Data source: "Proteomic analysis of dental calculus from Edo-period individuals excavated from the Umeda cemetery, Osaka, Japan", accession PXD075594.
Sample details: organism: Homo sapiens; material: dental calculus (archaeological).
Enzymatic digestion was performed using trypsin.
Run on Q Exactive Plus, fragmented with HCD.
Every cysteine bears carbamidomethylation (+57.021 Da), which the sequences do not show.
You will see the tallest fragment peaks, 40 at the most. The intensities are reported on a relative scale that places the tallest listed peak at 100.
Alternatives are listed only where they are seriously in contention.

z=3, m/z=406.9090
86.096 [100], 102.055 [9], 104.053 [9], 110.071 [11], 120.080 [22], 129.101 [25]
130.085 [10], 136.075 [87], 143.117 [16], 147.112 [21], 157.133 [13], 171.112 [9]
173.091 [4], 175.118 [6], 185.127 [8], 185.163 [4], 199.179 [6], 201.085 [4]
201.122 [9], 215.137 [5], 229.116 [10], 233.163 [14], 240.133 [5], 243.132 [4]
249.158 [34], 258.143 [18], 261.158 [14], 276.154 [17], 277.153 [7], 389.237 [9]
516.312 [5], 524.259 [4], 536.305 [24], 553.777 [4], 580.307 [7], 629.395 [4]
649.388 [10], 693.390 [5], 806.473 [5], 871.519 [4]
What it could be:
* LAVELLAM[Oxidation]SKK | 0.50
* IAVELLAM[Oxidation]SKK | 0.50
The sequence fits with Ile and with Leu.
Measured neutral mass: 1217.705 Da
Labelled peaks for the first candidate:
86.096 [100] immonium L/I, 102.055 [9] immonium E, 104.053 [9] immonium M, 110.071 [11] ?, 120.080 [22] ?, 129.101 [25] y1-H2O
130.085 [10] y1-NH3, 136.075 [87] ?, 143.117 [16] ?, 147.112 [21] y1, 157.133 [13] a2, 171.112 [9] ?
173.091 [4] ?, 175.118 [6] ?, 185.127 [8] b2, 185.163 [4] ?, 199.179 [6] ?, 201.085 [4] ?
201.122 [9] ?, 215.137 [5] ?, 229.116 [10] ?, 233.163 [14] ?, 240.133 [5] ?, 243.132 [4] ?
249.158 [34] ?, 258.143 [18] ?, 261.158 [14] ?, 276.154 [17] ?, 277.153 [7] ?, 389.237 [9] ?
516.312 [5] y5-CH4SO, 524.259 [4] ?, 536.305 [24] ?, 553.777 [4] ?, 580.307 [7] y5, 629.395 [4] y6-CH4SO
649.388 [10] ?, 693.390 [5] y6, 806.473 [5] y7, 871.519 [4] y8-CH4SO